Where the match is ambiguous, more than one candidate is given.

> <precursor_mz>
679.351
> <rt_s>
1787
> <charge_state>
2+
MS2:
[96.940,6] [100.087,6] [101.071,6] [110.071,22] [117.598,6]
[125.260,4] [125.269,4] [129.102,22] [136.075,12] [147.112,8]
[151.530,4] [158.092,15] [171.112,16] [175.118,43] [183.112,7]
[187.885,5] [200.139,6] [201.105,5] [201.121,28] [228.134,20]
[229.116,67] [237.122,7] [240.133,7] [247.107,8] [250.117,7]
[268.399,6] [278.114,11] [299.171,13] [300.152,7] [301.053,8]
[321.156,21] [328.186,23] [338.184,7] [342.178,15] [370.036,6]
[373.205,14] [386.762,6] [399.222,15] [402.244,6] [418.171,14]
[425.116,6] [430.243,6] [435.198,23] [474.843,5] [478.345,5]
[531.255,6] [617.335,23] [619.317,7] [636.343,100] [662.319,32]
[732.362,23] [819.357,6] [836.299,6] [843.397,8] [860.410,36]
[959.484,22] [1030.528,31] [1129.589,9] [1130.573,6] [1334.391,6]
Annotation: 101.071 (imm(Q)) | 158.092 (y1-NH3) | 175.118 (y1) | 201.121 (a2) | 229.116 (b2) | 299.171 (internal AVQ) | 300.152 (internal EVA) | 328.186 (b3) | 399.222 (b4) | 402.244 (y3) | 617.335 (y5) | 732.362 (y6) | 843.397 (y7-NH3) | 860.410 (y7) | 959.484 (y8) | 1030.528 (y9) | 1129.589 (y10)
Match: VEVAVQDSQVQR
Match confidence: 99%
Also possible: n/a
Share of listed intensity explained: 43%
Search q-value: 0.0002
From protein: Nitrogen regulatory protein PII (glnB, A0A0K2G9Q0)
Organism: Nitrospira moscoviensis
Residues the ladder does not order: V1-E2, S8-Q9, V10-Q11

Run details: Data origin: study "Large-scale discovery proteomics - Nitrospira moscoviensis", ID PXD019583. The sample analysed here came from Nitrospira moscoviensis. Conditions of this sample: run type: fraction series; strain: M-1; genome: NZ_CP011801.1; material: cells; medium: NOB mineral salts medium with nitrite; setting: membrane bioreactor, steady state; extract: soluble protein fraction, high pH reversed-phase fractionated; fraction: high pH fraction 2. The peptides result from digestion with trypsin. The mass spectrometer used for acquisition was Q Exactive.